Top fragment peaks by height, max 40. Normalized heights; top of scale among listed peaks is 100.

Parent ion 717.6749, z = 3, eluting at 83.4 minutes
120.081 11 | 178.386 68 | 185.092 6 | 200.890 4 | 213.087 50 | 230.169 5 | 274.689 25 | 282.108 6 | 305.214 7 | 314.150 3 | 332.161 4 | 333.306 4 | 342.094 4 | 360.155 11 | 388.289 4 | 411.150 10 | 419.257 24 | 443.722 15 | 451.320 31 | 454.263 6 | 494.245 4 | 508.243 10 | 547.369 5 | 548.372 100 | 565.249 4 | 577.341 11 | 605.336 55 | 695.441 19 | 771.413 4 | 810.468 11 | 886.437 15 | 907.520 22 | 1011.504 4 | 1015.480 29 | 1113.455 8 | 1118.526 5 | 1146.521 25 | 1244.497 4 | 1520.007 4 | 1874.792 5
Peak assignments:
- 120.08: Imm-F
- 185.09: int PD-28
- 213.09: int PD
- 274.69: y2^2
- 305.21: intact tag
- 360.16: int PDF
- 419.26: b1
- 451.32: y1
- 454.26: y5^2
- 548.37: y2
- 577.34: a2
- 605.34: b2
- 695.44: y3
- 771.41: b4-98
- 810.47: y4
- 886.44: b5-98
- 907.52: y5
- 1015.48: b6-98
- 1113.46: b6
- 1146.52: b7-98
- 1244.50: b7
ID: (tmtpro)-NWPS(ph)DEMPDFPK(tmtpro) (confidence 99%)
Precursor mass error: -0.6 ppm; Matched intensity: 74%; Bonds covered: 8 of 11; From protein: Rho GTPase-activating protein 1 (Arhgap1, Q5FWK3); Protein positions: 32-43; Taxon: Mus musculus; Precursor neutral mass: 2150.003 Da

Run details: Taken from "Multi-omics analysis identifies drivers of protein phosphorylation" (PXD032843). The biological source of the sample is Mus musculus. Sample conditions: strain: Collaborative Cross strains (mixed in multiplex); material: kidney; treatment: fasted 6 hours; extract: Fe-NTA phosphopeptide enrichment; multiplexed samples: male and female mice of 58 Collaborative Cross strains plus pooled reference. Peptides were produced with trypsin as the protease. Tandem mass spectra were obtained by HCD.